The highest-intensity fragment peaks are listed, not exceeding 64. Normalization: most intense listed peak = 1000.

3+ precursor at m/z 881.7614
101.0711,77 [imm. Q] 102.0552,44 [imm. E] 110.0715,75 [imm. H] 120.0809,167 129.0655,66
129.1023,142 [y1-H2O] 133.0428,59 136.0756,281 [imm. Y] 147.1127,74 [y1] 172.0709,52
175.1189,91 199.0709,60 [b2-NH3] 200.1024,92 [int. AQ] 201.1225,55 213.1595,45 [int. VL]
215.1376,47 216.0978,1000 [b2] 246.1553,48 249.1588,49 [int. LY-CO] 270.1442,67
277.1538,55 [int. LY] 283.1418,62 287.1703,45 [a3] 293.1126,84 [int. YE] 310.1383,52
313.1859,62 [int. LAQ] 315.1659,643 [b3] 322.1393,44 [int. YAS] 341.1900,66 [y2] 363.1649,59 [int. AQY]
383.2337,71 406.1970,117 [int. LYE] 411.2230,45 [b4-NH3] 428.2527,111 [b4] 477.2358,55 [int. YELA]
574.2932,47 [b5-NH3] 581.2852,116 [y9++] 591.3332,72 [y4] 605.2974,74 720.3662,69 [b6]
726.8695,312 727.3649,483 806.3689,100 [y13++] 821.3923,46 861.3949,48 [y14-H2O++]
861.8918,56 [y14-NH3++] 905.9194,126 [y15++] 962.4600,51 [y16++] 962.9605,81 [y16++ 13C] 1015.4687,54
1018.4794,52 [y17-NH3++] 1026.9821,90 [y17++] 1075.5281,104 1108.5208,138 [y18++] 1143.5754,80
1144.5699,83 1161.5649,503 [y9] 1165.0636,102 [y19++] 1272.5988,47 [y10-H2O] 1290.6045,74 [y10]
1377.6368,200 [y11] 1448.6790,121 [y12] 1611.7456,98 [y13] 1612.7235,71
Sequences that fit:
  TNVLYELAQYASEPSEQEHLH(cam)K | 85%
  TNVLYELAQYASEPSEQEH(cam)LHK | 5%
These differ only in where the modification sits.
Mods: carbamidomethylation on H21
Mass error: +0.4 ppm
Explained intensity: 72%
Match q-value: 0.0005
From protein: NADPH--cytochrome P450 reductase (Por, P37040)
Location: 383-404
Protein's organism: Mus musculus
Precursor neutral mass: 2642.262 Da

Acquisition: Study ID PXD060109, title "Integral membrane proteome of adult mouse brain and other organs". The sample originates from Mus musculus. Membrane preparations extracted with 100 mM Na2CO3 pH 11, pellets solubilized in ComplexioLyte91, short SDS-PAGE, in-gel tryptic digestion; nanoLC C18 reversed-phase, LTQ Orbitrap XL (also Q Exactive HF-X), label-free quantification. The sample: genotype: wild type; material: lung; extract: integral membrane fraction (carbonate-extracted); time: adult. Protease: trypsin.